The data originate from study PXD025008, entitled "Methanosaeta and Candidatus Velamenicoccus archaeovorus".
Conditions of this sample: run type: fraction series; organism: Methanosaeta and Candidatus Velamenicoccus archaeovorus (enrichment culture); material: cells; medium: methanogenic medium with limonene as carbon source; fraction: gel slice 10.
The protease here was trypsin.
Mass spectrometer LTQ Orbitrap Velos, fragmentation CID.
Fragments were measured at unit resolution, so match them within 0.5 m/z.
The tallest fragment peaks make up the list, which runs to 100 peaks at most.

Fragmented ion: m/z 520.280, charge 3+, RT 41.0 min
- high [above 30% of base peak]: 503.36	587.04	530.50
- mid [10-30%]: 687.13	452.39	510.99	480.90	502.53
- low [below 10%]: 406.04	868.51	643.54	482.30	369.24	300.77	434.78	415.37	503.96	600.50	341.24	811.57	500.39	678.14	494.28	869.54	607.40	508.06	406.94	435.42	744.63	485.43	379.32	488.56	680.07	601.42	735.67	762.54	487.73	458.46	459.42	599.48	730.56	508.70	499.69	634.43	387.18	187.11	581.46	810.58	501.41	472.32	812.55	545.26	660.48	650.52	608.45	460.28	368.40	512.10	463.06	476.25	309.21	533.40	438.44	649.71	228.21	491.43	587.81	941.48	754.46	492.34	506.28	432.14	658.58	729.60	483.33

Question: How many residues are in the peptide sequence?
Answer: 14 residues in total.

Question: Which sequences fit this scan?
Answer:
#1 ADSLIVMNDPSLKR | 0.99

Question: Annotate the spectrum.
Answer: y4 at 503.36, y10^2 at 587.04, y9^2 at 530.50, y12^2 at 687.13, y12-H2O^3 at 452.39, y8^2 at 480.90, y11^2 at 643.54, b5-H2O at 482.30, b4-H2O at 369.24, y7^2 at 415.37, y5 at 600.50, b5 at 500.39, y13^2 at 744.63, y4-H2O at 485.43, y5+i at 601.42, b6 at 599.48, b7 at 730.56, b5+i at 501.41, b5-H2O+i at 483.33

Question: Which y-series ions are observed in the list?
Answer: y4, y5, y7, y8, y9, y10, y11, y12 and y13.

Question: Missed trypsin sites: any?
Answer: No cut occurred after K13, so the count is 1.